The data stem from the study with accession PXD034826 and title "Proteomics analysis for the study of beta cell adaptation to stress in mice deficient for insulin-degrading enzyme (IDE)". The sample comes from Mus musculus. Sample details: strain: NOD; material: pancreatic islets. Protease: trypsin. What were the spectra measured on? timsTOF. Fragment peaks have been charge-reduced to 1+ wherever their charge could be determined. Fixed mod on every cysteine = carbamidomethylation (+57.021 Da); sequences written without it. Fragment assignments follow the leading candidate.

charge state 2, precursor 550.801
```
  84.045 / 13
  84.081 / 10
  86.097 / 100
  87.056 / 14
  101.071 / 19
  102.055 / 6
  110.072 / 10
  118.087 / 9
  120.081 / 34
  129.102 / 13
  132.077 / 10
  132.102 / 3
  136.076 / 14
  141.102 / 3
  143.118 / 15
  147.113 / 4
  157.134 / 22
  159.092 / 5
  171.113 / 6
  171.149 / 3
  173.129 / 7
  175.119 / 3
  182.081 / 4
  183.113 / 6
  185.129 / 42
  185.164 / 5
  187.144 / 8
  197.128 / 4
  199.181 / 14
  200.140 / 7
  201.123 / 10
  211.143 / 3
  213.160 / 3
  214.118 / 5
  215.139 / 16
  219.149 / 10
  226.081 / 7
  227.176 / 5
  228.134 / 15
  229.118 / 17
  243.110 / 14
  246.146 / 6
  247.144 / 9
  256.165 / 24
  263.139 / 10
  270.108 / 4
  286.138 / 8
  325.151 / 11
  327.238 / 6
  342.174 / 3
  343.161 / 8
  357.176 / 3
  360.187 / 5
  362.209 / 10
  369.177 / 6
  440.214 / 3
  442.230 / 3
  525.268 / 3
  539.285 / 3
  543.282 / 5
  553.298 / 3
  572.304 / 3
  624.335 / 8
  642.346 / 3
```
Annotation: 118.087 is y1 +V; 246.146 is y2 +Q; 360.187 is y3 +N; 185.129 is b2 +LA; 256.165 is b3 +A; 642.346 is b7; 228.134 is y2-H2O; 229.118 is y2-NH3; 343.161 is y3-NH3; 442.230 is y4-NH3; 543.282 is y5-NH3; 624.335 is b7-H2O; 157.134 is a2; 286.138 is AVD internal; 357.176 is AAVD internal; 84.045 is Imm-Q-NH3; 86.097 is Imm-L/I; 87.056 is Imm-N; 101.071 is Imm-Q
Rank 1: LAAVDATVNQV [very high]
Mods: none
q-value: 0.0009
Precursor neutral mass: 1099.587 Da